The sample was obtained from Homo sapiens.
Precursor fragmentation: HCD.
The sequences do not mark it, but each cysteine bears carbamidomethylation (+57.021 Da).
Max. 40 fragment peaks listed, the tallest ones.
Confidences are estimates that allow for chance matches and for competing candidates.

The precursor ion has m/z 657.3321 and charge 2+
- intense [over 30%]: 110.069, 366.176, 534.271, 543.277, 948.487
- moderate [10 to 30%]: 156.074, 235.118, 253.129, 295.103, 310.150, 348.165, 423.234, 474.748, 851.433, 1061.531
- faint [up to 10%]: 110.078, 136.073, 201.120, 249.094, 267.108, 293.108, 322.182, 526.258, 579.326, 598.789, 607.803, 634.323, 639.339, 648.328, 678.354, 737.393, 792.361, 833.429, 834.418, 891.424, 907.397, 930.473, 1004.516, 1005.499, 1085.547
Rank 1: VEHPNGTGVLGPH - 99%
Mods: none; Molecular formula: C57H88N18O18; Calculated mass: 1312.6524 Da; Mass error: -2.1 ppm; Bond coverage: 10 of 12; Source protein: tRNA (uracil-5-)-methyltransferase homolog A (TRMT2A, Q8IZ69); Precursor neutral mass: 1312.650 Da; Order not fixed by the main ion series: G6-T7, P12-H13
Fragment annotation:
- y10, 948.487
- b3, 366.176
- y11²⁺, 543.277
- H immonium, 110.069
- y11-H2O²⁺, 534.271
- y3, 310.150
- y2, 253.129
- y4, 423.234
- y2-H2O, 235.118
- b11, 1061.531
- y9, 851.433
- b3-H2O, 348.165
- y10²⁺, 474.748
- EH internal, 267.108
- b9, 891.424
- b10, 1004.516
- y8, 737.393
- precursor-H2O²⁺, 648.328
- y10-H2O, 930.473
- y6, 579.326
- y12²⁺, 607.803
- y9-H2O, 833.429
- y12-H2O²⁺, 598.789
- b8, 792.361
- a2, 201.120
- y11, 1085.547
- PNGTGV internal, 526.258